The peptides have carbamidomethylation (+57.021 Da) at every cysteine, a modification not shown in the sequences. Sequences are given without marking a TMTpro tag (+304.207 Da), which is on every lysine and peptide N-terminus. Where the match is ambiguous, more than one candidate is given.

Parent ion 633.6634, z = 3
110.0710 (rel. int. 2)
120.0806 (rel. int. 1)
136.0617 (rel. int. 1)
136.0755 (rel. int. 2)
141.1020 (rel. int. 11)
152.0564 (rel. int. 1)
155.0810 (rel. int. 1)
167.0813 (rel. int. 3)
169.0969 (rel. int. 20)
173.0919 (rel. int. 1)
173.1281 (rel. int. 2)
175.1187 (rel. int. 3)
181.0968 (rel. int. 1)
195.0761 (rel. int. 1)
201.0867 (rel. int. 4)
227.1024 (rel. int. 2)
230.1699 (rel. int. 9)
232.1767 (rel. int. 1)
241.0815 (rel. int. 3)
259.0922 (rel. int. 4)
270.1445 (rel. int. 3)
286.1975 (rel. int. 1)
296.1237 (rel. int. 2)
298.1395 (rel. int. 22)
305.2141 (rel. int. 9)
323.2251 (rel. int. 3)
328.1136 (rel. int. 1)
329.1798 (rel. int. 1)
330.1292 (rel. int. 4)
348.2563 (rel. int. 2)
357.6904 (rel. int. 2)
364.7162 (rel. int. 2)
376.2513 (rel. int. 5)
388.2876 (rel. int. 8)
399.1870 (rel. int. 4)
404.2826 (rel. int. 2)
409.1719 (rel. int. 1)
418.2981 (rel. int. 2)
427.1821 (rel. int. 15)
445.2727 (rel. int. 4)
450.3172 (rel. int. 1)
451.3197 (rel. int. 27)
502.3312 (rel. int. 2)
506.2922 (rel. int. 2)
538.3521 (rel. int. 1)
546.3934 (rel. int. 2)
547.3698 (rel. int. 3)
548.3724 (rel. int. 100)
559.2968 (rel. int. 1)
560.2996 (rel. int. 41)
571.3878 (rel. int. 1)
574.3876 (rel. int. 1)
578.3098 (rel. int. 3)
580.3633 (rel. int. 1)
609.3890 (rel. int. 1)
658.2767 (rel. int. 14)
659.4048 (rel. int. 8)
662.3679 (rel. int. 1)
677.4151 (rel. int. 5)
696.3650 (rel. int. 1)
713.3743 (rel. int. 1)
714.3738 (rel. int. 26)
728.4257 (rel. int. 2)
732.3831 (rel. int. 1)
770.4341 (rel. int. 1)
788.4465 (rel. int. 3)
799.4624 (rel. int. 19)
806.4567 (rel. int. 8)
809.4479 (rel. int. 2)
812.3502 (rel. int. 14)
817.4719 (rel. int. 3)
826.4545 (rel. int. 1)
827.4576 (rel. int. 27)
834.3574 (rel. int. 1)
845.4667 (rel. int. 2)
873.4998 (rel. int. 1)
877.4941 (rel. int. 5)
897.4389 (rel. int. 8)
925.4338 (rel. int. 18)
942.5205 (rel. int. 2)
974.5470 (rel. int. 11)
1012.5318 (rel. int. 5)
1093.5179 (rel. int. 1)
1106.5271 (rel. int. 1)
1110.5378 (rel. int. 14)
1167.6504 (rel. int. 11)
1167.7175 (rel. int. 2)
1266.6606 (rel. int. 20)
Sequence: AS[Phospho]DPGLPAEEPK - 99%
Formula: C68[13C]14H134N15[15N]4O29P; Monoisotopic mass: 1897.9684 Da; Bonds covered: 9 of 11; Protein match: Multifunctional protein CAD (Cad, B2RQC6); Stretches of unproven order: S2-D3, P4-G5
Fragment ions: y1 = 451.3197 | y2 = 548.3724 | y3 = 677.4151 | y4 = 806.4567 | y5 = 877.4941 | y6 = 974.5470 | b1 = 376.2513 | b3 = 658.2767 | b5 = 812.3502 | b6 = 925.4338 | b8 = 1093.5179 | y3-H2O = 659.4048 | y4-H2O = 788.4465 | y11-H3PO4++ = 713.3743 | b2-H3PO4 = 445.2727 | b3-H3PO4 = 560.2996 | b5-H3PO4 = 714.3738 | b6-H3PO4 = 827.4576 | a1 = 348.2563 | a6 = 897.4389 | int. PA-CO = 141.1020 | int. PG = 155.0810 | int. PA = 169.0969 | int. AE-CO = 173.0919 | int. AE = 201.0867 | int. EP = 227.1024 | int. EE-H2O = 241.0815 | int. EE = 259.0922 | int. PAE = 298.1395 | int. AEE = 330.1292 | int. PAEE = 427.1821 | cleaved tag = 305.2141

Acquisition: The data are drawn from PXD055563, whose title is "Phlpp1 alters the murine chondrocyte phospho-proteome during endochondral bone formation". Source species: Mus musculus. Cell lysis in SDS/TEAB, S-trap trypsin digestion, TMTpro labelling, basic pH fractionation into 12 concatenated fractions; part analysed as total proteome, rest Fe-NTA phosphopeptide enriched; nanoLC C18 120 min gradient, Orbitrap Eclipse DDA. Recorded for this sample: material: chondrocytes; extract: phosphopeptide enriched (Fe-NTA); fraction: 12. The protease used was trypsin.